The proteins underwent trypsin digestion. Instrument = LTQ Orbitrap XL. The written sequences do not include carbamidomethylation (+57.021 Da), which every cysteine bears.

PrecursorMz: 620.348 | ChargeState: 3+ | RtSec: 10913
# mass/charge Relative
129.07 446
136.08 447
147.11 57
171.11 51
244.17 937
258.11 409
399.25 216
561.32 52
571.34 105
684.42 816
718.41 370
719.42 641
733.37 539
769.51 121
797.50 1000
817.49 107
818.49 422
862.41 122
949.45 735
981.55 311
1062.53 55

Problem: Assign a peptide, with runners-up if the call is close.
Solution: FRPGLLLLSEGDATLEK - 0.99

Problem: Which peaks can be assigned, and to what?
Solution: {"y1": 147.11, "y5": 561.32, "y7": 733.37, "y8": 862.41, "y9": 949.45, "y10": 1062.53, "b5": 571.34, "b6": 684.42, "b7": 797.50, "b7++": 399.25, "a7": 769.51, "int. GL": 171.11}

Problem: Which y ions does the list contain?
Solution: y1, y5, y7, y8, y9 and y10.

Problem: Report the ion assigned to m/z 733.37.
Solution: m/z 733.37 is identified as y7, representing the last 7 residues (GDATLEK), charge 1+.